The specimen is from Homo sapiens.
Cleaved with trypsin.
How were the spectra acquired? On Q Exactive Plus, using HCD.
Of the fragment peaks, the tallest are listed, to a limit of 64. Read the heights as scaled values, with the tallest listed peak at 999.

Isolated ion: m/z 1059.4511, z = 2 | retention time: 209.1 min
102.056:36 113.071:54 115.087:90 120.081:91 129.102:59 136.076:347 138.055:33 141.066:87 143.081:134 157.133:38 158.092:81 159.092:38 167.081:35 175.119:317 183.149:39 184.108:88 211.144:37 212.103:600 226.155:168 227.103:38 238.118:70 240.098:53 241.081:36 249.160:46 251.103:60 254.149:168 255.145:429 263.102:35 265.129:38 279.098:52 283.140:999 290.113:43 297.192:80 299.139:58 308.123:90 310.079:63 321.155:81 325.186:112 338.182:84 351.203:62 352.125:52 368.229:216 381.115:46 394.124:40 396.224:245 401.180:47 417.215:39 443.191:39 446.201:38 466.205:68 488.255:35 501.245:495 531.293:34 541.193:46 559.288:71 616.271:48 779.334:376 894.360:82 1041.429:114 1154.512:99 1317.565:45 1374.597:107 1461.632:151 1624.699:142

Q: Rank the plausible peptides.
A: AAS[Phospho]AIYSGYIFDYDYYR
Posterior probability: 0.99

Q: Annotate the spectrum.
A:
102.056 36 ?
113.071 54 ?
115.087 90 a2
120.081 91 immonium F
129.102 59 ?
136.076 347 immonium Y
138.055 33 ?
141.066 87 ?
143.081 134 b2
157.133 38 ?
158.092 81 y1-NH3
159.092 38 ?
167.081 35 ?
175.119 317 y1
183.149 39 ?
184.108 88 ?
211.144 37 ?
212.103 600 b3-H3PO4
226.155 168 ?
227.103 38 ?
238.118 70 ?
240.098 53 ?
241.081 36 ?
249.160 46 ?
251.103 60 internal YS
254.149 168 ?
255.145 429 ?
263.102 35 internal FD
265.129 38 ?
279.098 52 internal DY
283.140 999 b4-H3PO4
290.113 43 internal YSG-H2O
297.192 80 ?
299.139 58 ?
308.123 90 internal YSG
310.079 63 b3
321.155 81 y2-NH3
325.186 112 ?
338.182 84 y2
351.203 62 ?
352.125 52 internal S[Phospho]AI
368.229 216 ?
381.115 46 b4
394.124 40 internal DYD
396.224 245 b5-H3PO4
401.180 47 ?
417.215 39 ?
443.191 39 ?
446.201 38 ?
466.205 68 ?
488.255 35 ?
501.245 495 y3
531.293 34 ?
541.193 46 internal FDYD
559.288 71 b6-H3PO4
616.271 48 y4
779.334 376 y5
894.360 82 y6
1041.429 114 y7
1154.512 99 y8
1317.565 45 y9
1374.597 107 y10
1461.632 151 y11
1624.699 142 y12

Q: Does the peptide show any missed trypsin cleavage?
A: Missed cleavages: none.